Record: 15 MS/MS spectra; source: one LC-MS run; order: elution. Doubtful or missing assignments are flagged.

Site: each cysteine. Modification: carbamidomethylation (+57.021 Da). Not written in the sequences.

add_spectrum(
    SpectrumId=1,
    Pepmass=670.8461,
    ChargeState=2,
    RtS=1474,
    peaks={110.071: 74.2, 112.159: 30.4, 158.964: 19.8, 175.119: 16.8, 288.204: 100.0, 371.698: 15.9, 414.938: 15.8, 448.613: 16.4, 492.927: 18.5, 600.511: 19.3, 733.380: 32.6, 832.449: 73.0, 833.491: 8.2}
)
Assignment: EEIHVSKDDIR (fairly high, 90%)
PTMs: none
Elemental formula: C56H93N17O21
Theoretical neutral mass: 1339.6732 Da
Error: +3.3 ppm
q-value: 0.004
Labelled peaks: 175.119 (y1); 288.204 (y2); 733.380 (y6); 832.449 (y7); 110.071 (immonium H)

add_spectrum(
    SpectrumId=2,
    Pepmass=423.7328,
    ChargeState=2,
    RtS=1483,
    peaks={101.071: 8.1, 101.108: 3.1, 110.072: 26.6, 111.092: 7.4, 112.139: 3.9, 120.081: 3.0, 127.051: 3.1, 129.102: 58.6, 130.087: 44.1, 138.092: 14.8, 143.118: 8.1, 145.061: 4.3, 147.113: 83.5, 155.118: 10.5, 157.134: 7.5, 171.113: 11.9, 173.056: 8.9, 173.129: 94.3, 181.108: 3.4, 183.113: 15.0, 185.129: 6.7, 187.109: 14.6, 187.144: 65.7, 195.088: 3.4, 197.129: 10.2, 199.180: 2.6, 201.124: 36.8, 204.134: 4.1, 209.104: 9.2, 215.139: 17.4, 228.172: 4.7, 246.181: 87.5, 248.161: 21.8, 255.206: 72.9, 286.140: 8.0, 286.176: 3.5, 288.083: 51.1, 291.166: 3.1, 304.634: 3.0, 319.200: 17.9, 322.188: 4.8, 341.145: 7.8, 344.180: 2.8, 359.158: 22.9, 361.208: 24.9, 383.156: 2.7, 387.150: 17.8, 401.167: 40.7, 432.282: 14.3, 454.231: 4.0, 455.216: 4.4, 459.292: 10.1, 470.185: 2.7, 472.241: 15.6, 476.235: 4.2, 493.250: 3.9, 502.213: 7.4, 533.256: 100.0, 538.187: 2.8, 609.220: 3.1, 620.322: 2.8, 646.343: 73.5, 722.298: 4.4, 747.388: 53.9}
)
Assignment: VTIGDDVK (high, 99%)
PTMs: none
Elemental formula: C36H63N9O14
Theoretical neutral mass: 845.4494 Da
Error: +1.9 ppm
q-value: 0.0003
Labelled peaks: 147.113 (y1); 246.181 (y2); 361.208 (y3); 476.235 (y4); 533.256 (y5); 646.343 (y6); 747.388 (y7); 201.124 (b2); 129.102 (y1-18); 130.087 (y1-17); 228.172 (y2-18); 344.180 (y3-17); 183.113 (b2-18); 173.129 (a2); 143.118 (IG-28 internal); 145.061 (GD-28 internal); 171.113 (IG internal); 173.056 (GD internal); 187.144 (TI-28 internal); 197.129 (TI-18 internal); 215.139 (TI internal); 286.140 (IGD internal); 288.083 (GDD internal); 387.150 (GDDV internal); 401.167 (IGDD internal); 101.108 (immonium K)

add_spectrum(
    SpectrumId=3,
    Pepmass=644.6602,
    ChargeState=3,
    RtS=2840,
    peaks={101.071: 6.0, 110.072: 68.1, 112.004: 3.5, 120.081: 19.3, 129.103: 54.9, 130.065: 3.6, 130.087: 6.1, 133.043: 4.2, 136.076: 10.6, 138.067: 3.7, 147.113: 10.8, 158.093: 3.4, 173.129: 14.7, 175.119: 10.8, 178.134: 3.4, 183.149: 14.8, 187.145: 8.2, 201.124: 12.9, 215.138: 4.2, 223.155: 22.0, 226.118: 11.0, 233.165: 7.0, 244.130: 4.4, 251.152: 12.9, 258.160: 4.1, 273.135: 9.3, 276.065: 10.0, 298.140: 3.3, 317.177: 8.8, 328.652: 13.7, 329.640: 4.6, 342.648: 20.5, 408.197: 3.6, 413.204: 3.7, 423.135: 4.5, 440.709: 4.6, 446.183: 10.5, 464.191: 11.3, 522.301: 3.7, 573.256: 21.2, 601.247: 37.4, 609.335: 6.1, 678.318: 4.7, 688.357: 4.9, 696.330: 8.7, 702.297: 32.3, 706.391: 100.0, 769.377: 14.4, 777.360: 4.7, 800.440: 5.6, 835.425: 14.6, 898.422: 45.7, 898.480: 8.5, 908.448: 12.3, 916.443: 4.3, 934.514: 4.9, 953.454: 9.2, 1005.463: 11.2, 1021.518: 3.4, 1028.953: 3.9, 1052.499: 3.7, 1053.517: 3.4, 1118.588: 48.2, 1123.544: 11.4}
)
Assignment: HISDGSVIAVSDRDWFK (fairly high, 90%)
PTMs: none
Elemental formula: C86H130N24O27
Theoretical neutral mass: 1930.9537 Da
Error: +2.6 ppm
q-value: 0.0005
Labelled peaks: 147.113 (y1); 953.454 (y7); 1052.499 (y8); 1123.544 (y9); 251.152 (b2); 696.330 (b7); 129.103 (y1-18); 130.087 (y1-17); 678.318 (b7-18); 223.155 (a2); 226.118 (GSV-18 internal); 244.130 (GSV internal); 110.072 (immonium H); 120.081 (immonium F)
Probably co-isolated: HYYHTLTVVTDKPISDPSFTVR [z=4] - 175.119 (y1); 464.191 (b3); 522.301 (y4); 609.335 (y5); 702.297 (b5); 706.391 (y6); 908.448 (y8); 1118.588 (y10)

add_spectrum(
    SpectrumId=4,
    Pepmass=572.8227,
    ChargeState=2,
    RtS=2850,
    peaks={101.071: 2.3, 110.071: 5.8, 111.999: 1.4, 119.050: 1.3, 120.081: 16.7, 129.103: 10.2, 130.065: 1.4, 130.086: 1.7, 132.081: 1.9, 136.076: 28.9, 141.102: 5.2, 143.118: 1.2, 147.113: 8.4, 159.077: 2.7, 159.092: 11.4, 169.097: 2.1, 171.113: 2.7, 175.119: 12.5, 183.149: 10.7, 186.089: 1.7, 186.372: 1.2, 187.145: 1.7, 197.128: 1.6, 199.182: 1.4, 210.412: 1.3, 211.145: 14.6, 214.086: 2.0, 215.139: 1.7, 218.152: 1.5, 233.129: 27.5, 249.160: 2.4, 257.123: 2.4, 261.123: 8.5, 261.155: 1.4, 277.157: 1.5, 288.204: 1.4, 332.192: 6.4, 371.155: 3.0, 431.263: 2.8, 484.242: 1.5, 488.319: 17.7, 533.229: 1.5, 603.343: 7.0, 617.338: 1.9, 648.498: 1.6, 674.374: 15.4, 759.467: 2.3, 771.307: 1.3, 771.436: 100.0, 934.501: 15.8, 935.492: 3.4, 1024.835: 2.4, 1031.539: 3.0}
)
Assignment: LPYPADSIIR (high, 99%)
PTMs: none
Elemental formula: C53H85N13O15
Theoretical neutral mass: 1143.6288 Da
Error: +1.8 ppm
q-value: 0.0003
Labelled peaks: 175.119 (y1); 288.204 (y2); 488.319 (y4); 603.343 (y5); 674.374 (y6); 771.436 (y7); 934.501 (y8); 1031.539 (y9); 211.145 (b2); 183.149 (a2); 141.102 (PA-28 internal); 169.097 (PA internal); 233.129 (PY-28 internal); 261.123 (PY internal); 371.155 (PADS internal); 484.242 (PADSI internal); 136.076 (immonium Y)

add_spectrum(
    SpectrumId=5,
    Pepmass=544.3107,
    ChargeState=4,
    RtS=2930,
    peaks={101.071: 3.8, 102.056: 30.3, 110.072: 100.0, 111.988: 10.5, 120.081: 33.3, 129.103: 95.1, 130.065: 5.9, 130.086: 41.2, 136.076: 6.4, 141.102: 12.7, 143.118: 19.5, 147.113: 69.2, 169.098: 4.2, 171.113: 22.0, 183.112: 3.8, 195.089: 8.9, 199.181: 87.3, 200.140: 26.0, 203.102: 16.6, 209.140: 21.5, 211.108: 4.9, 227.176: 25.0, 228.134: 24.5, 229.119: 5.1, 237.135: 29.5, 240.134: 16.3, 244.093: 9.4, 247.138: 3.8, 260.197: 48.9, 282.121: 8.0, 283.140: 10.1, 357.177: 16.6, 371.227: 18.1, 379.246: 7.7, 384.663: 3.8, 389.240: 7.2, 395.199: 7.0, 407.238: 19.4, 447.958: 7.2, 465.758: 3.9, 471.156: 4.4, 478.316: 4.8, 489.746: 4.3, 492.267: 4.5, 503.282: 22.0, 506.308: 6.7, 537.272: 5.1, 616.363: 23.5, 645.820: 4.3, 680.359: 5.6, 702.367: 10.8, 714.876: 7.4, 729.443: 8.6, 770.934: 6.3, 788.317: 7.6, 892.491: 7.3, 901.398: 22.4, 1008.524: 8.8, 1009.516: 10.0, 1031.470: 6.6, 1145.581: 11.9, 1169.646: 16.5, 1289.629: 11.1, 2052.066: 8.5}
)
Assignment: LGLVHVEEKPANGTLINELK (fairly high, 90%)
PTMs: none
Elemental formula: C97H164N26O30
Theoretical neutral mass: 2173.2107 Da
Error: +1.4 ppm
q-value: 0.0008
Labelled peaks: 147.113 (y1); 260.197 (y2); 389.240 (y3); 503.282 (y4); 616.363 (y5); 1169.646 (y11); 171.113 (b2); 129.103 (y1-18); 130.086 (y1-17); 371.227 (y3-18); 407.238 (y7-17(2+)); 714.876 (b14-17(2+)); 770.934 (b15-18(2+)); 143.118 (a2); 283.140 (PAN internal); 357.177 (INE internal); 102.056 (immonium E); 110.072 (immonium H)

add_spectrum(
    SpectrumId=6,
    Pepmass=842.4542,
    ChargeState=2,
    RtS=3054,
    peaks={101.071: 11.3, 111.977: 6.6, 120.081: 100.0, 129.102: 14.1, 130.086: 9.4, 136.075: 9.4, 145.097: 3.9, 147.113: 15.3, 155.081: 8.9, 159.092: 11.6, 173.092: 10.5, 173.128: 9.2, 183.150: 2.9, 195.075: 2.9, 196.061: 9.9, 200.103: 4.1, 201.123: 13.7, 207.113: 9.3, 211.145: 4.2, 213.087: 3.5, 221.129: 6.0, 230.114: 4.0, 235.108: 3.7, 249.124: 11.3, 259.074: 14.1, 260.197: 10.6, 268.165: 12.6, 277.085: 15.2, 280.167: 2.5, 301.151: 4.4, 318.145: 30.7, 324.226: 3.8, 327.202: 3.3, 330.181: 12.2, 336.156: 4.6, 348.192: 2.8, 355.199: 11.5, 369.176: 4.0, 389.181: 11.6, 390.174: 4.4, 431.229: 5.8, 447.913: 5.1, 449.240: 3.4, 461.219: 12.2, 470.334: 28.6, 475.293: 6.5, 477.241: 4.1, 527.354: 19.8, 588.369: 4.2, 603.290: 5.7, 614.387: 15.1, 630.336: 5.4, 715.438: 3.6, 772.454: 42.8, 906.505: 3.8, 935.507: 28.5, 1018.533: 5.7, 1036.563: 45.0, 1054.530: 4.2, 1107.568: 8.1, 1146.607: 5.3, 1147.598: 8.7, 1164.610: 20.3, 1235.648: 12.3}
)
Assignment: LSFTAQTYGTSGPLLK (high, 99%)
PTMs: none
Elemental formula: C77H122N18O24
Theoretical neutral mass: 1682.8879 Da
Error: +3.5 ppm
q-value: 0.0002
Labelled peaks: 147.113 (y1); 260.197 (y2); 470.334 (y4); 527.354 (y5); 614.387 (y6); 715.438 (y7); 772.454 (y8); 935.507 (y9); 1036.563 (y10); 1164.610 (y11); 1235.648 (y12); 201.123 (b2); 348.192 (b3); 449.240 (b4); 129.102 (y1-18); 130.086 (y1-17); 1146.607 (y11-18); 1147.598 (y11-17); 330.181 (b3-18); 431.229 (b4-18); 173.128 (a2); 145.097 (TA-28 internal); 155.081 (GP internal); 173.092 (TA internal); 183.150 (PL-28 internal); 200.103 (AQ internal); 207.113 (SF-28 internal); 211.145 (PL internal); 221.129 (FT-28 internal); 230.114 (QT internal); 235.108 (SF internal); 249.124 (FT internal); 268.165 (GPL internal); 301.151 (TAQ internal); 318.145 (SFT-18 internal); 324.226 (PLL internal); 336.156 (SFT internal); 355.199 (SGPL internal); 101.071 (immonium Q); 120.081 (immonium F); 136.075 (immonium Y)

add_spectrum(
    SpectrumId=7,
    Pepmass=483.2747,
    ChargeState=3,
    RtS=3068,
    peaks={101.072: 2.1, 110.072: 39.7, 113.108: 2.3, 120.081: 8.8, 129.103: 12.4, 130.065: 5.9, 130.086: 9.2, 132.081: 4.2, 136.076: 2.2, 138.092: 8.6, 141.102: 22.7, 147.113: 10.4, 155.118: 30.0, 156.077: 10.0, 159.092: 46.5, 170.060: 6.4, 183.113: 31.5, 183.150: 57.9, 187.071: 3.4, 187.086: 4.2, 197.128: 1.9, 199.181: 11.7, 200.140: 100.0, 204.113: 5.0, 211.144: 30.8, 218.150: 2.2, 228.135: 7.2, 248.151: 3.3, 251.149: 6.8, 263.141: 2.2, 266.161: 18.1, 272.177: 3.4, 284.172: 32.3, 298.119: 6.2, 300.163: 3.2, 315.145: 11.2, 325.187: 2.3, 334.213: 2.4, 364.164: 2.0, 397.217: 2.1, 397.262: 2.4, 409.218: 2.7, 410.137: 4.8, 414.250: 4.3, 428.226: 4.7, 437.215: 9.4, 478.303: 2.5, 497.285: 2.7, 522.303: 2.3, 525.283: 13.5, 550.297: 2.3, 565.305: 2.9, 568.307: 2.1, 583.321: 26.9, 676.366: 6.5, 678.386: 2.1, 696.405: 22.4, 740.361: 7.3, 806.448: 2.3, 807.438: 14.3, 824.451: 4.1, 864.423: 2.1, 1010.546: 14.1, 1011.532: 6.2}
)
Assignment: NLPLWQIGEIHK (high, 99%)
PTMs: none
Elemental formula: C68H106N18O17
Theoretical neutral mass: 1446.7983 Da
Error: +2.7 ppm
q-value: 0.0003
Labelled peaks: 147.113 (y1); 284.172 (y2); 583.321 (y5); 696.405 (y6); 1010.546 (y8); 228.135 (b2); 325.187 (b3); 129.103 (y1-18); 130.086 (y1-17); 266.161 (y2-18); 565.305 (y5-18); 806.448 (y7-18); 807.438 (y7-17); 200.140 (a2); 183.150 (LP-28 internal); 187.071 (GE internal); 211.144 (LP internal); 251.149 (IH internal); 315.145 (WQ internal); 437.215 (GEIH internal); 525.283 (PLWQ internal); 101.072 (immonium Q); 110.072 (immonium H); 159.092 (immonium W)

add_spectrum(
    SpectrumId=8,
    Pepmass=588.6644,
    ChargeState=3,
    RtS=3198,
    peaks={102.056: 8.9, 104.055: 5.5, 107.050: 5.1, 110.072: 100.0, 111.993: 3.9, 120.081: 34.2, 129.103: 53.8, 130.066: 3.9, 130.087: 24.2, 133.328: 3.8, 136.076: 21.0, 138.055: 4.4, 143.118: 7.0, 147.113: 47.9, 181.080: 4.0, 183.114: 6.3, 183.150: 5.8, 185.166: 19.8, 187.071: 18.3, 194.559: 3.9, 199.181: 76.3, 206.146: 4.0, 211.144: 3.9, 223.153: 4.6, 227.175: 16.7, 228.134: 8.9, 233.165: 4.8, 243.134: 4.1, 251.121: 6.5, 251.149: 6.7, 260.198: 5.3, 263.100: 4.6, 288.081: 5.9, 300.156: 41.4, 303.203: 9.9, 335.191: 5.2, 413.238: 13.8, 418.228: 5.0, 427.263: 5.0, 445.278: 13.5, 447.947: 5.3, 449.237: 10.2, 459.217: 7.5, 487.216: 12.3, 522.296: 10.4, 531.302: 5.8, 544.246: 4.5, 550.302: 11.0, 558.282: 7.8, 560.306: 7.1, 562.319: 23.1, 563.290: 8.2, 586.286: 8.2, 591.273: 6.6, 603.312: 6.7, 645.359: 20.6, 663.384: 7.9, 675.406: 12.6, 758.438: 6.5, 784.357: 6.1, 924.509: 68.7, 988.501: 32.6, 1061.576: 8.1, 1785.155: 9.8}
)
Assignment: ILGELIHPIAM(ox)DQGLK (high, 99%)
PTMs: oxidation on M11
Elemental formula: C79H134N20O23S
Theoretical neutral mass: 1762.9651 Da
Error: +3.5 ppm
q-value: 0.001
Labelled peaks: 147.113 (y1); 260.198 (y2); 445.278 (y4); 560.306 (y5); 988.501 (y9); 563.290 (y10(2+)); 227.175 (b2); 413.238 (b4); 129.103 (y1-18); 130.087 (y1-17); 427.263 (y4-18); 924.509 (y9-64); 1061.576 (y10-64); 199.181 (a2); 300.156 (LGE internal); 544.246 (PIAM(ox)D internal); 102.056 (immonium E); 104.055 (immonium M); 110.072 (immonium H)

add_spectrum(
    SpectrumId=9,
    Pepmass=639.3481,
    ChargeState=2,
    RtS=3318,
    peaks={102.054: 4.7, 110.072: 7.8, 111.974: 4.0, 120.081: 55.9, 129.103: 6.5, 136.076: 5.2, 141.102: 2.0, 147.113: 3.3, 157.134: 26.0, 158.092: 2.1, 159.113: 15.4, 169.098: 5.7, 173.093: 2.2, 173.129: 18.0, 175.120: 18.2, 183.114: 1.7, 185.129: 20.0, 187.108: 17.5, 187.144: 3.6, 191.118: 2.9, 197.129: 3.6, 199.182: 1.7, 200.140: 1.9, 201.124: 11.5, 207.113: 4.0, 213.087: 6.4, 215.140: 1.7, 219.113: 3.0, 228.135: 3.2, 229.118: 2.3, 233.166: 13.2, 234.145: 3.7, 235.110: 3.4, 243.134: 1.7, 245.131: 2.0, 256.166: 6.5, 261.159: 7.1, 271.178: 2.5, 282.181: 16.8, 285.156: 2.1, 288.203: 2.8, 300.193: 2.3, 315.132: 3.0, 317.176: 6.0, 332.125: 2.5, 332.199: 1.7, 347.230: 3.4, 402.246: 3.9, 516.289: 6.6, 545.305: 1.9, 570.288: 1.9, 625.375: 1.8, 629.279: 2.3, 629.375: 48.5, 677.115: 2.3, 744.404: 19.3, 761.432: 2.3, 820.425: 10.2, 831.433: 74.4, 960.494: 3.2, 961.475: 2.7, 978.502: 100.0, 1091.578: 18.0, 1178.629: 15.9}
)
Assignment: VSIFSDLNNLR (high, 99%)
PTMs: none
Elemental formula: C56H92N16O18
Theoretical neutral mass: 1276.6776 Da
Error: +3.2 ppm
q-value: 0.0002
Labelled peaks: 175.120 (y1); 288.203 (y2); 402.246 (y3); 516.289 (y4); 629.375 (y5); 744.404 (y6); 831.433 (y7); 978.502 (y8); 1091.578 (y9); 1178.629 (y10); 187.108 (b2); 300.193 (b3); 158.092 (y1-17); 271.178 (y2-17); 960.494 (y8-18); 961.475 (y8-17); 169.098 (b2-18); 282.181 (b3-18); 159.113 (a2); 173.129 (SI-28 internal); 183.114 (SI-18 internal); 200.140 (LN-28 internal); 201.124 (SI internal); 207.113 (FS-28 internal); 228.135 (LN internal); 229.118 (DL internal); 233.166 (IF-28 internal); 235.110 (FS internal); 261.159 (IF internal); 120.081 (immonium F)

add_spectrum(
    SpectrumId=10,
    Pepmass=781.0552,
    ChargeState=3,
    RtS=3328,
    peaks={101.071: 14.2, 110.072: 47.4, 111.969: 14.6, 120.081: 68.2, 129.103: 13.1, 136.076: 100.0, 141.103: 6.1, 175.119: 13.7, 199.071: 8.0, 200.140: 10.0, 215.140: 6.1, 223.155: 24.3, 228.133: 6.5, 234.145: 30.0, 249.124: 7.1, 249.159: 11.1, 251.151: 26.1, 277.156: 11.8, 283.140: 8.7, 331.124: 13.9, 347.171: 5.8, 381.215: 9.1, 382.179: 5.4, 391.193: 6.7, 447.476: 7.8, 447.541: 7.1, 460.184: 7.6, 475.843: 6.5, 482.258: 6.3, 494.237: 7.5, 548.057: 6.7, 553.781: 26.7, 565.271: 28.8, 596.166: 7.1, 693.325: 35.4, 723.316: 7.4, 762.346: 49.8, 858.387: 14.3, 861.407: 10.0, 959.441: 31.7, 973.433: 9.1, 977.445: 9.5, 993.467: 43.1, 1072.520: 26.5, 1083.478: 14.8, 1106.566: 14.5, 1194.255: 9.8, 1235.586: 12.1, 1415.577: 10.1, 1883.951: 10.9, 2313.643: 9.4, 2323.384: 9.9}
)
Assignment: HIDQAQSVNLYITNDFTFSK (high, 99%)
PTMs: none
Elemental formula: C105H157N27O34
Theoretical neutral mass: 2340.1386 Da
Error: +2.2 ppm
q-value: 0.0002
Labelled peaks: 234.145 (y2); 381.215 (y3); 482.258 (y4); 858.387 (y7); 959.441 (y8); 1072.520 (y9); 1235.586 (y10); 251.151 (b2); 494.237 (b4); 565.271 (b5); 283.140 (b5(2+)); 693.325 (b6); 347.171 (b6(2+)); 993.467 (b9); 1106.566 (b10); 553.781 (b10(2+)); 129.103 (y1-18); 762.346 (b7-18); 382.179 (b7-17(2+)); 861.407 (b8-18); 223.155 (a2); 200.140 (NL-28 internal); 215.140 (IT internal); 228.133 (NL internal); 249.124 (FT internal); 249.159 (LY-28 internal); 277.156 (LY internal); 331.124 (TND internal); 391.193 (NLY internal); 101.071 (immonium Q); 110.072 (immonium H); 120.081 (immonium F); 136.076 (immonium Y)

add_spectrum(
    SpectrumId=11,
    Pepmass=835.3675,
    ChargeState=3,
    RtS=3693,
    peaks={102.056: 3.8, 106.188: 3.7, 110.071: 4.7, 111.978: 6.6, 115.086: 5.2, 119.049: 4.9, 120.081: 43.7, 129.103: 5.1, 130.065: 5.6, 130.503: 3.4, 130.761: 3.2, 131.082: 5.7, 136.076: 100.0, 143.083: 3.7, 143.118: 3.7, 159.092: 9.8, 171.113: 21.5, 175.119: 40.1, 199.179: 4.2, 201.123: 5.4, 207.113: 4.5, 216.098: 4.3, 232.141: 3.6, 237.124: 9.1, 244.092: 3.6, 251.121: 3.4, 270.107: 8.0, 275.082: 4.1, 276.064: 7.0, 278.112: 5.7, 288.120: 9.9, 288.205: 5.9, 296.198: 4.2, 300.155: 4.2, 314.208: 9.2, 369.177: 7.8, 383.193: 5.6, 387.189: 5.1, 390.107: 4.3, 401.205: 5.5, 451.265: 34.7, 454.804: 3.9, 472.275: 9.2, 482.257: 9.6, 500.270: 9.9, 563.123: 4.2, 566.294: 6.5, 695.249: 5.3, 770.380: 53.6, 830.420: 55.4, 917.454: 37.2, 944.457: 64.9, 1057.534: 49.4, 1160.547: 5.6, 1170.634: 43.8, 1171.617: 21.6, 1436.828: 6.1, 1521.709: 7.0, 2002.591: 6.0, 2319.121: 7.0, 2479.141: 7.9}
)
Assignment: AAYNCDITYGTNNEFGFDYLR (fairly high, 90%)
PTMs: only the fixed ones
Elemental formula: C111H154N28O37S
Theoretical neutral mass: 2503.0750 Da
Error: +2.2 ppm
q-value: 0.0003
Labelled peaks: 175.119 (y1); 288.205 (y2); 451.265 (y3); 566.294 (y4); 770.380 (y6); 917.454 (y7); 1160.547 (y9); 143.083 (b2); 695.249 (b6); 115.086 (a2); 216.098 (TN internal); 244.092 (NE internal); 275.082 (NC internal); 276.064 (CD internal); 278.112 (YN internal); 390.107 (NCD internal); 102.056 (immonium E); 120.081 (immonium F); 136.076 (immonium Y)

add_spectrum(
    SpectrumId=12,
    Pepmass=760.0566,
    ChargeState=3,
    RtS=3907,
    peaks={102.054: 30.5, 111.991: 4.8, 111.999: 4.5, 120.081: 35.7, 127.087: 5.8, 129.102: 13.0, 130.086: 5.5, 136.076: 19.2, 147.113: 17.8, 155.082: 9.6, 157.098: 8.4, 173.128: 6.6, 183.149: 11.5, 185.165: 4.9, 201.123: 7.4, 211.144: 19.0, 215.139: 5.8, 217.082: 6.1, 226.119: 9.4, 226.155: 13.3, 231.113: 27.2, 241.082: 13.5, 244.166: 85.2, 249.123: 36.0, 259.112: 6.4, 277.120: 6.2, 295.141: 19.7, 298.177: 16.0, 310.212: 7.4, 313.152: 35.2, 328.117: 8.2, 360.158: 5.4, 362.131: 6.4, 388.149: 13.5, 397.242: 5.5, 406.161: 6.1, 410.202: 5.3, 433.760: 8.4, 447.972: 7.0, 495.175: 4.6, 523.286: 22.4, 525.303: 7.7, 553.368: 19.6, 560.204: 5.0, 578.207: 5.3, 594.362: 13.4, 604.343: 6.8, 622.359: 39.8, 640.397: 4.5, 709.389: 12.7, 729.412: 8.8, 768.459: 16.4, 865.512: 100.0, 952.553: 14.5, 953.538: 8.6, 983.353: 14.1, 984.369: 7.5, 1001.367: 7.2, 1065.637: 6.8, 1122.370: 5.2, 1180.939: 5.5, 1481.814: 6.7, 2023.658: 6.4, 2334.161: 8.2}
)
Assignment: EFEESYDTLVLSPGASPLVPK (high, 99%)
PTMs: none
Elemental formula: C104H160N22O35
Theoretical neutral mass: 2277.1416 Da
Error: +2.8 ppm
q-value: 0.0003
Labelled peaks: 147.113 (y1); 244.166 (y2); 553.368 (y5); 640.397 (y6); 768.459 (y8); 865.512 (y9); 952.553 (y10); 1065.637 (y11); 277.120 (b2); 406.161 (b3); 1001.367 (b8); 129.102 (y1-18); 130.086 (y1-17); 226.155 (y2-18); 259.112 (b2-18); 388.149 (b3-18); 983.353 (b8-18); 102.054 (a1); 249.123 (a2); 127.087 (PG-28 internal); 155.082 (PG internal); 173.128 (LS-28 internal); 183.149 (PL-28 internal); 201.123 (LS internal); 211.144 (PL internal); 215.139 (TL internal); 217.082 (ES internal); 226.119 (PGA internal); 298.177 (LSP internal); 310.212 (PLV internal); 313.152 (SPGA internal); 397.242 (VLSP internal); 410.202 (PGASP internal); 495.175 (ESYD internal); 523.286 (PGASPL internal); 120.081 (immonium F); 136.076 (immonium Y)

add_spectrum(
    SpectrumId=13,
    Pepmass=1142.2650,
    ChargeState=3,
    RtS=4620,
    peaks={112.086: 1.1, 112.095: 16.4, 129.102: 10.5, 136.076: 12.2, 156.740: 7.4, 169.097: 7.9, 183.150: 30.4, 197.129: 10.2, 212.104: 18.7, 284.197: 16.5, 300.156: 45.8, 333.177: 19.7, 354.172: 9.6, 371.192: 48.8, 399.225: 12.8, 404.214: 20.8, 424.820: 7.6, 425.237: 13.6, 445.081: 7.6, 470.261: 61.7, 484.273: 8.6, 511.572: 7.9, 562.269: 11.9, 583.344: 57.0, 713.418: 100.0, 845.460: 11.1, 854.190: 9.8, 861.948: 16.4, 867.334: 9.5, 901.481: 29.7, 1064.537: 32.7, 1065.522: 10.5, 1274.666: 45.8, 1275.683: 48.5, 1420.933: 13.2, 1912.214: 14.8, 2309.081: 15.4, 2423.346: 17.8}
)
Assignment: ADLAVIIGASDVVNPAANTAEGTPIYGMPVLAADK (fairly high, 90%)
PTMs: none
Elemental formula: C151H246N38O50S
Theoretical neutral mass: 3423.7596 Da
Error: +4.0 ppm
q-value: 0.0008
Labelled peaks: 333.177 (y3); 404.214 (y4); 713.418 (y7); 901.481 (y9); 1064.537 (y10); 300.156 (b3); 371.192 (b4); 470.261 (b5); 583.344 (b6); 129.102 (y1-18); 169.097 (PA internal); 197.129 (PV internal); 212.104 (NP internal); 284.197 (LAV internal); 399.225 (DLAV internal); 562.269 (PIYGM internal); 136.076 (immonium Y)

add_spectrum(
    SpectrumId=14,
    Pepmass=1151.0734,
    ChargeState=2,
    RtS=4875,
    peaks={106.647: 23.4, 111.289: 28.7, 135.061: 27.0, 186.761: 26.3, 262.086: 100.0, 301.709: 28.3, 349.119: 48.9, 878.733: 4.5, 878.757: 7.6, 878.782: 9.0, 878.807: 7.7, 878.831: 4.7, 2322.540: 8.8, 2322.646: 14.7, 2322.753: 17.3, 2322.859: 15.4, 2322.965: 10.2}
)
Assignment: M(ox)NSLSLFSPSFADSVIDVLDK (low, 60%)
Labelled peaks: 262.086 (b2); 349.119 (b3)

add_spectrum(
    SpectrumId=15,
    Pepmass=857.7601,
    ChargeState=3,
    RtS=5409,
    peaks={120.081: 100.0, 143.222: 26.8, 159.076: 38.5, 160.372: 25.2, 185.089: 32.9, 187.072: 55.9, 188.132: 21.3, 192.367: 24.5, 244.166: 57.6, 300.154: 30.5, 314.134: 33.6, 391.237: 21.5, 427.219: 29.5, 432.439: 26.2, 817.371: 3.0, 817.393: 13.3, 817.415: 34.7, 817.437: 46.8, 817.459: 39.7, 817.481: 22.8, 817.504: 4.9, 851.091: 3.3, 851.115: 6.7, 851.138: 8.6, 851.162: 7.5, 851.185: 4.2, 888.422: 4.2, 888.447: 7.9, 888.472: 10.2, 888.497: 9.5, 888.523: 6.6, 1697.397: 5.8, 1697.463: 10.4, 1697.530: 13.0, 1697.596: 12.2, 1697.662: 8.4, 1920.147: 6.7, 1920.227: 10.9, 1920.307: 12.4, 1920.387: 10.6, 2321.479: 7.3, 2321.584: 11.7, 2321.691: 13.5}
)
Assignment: DALSDAVAFFQTASSTAAPSEIFPK (fairly high, 90%)
PTMs: none
Elemental formula: C116H175N27O39
Theoretical neutral mass: 2570.2540 Da
Error: +1.7 ppm
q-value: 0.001
Labelled peaks: 244.166 (y2); 391.237 (y3); 817.437 (y7); 888.472 (y8); 187.072 (b2); 300.154 (b3); 159.076 (a2); 314.134 (PSE internal); 427.219 (PSEI internal); 120.081 (immonium F)

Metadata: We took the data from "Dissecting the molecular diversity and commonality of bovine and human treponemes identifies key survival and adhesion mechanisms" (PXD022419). Recorded for this sample: organism: Treponema pedis; material: cell pellet. Protease: trypsin. Acquisition was done on Q Exactive.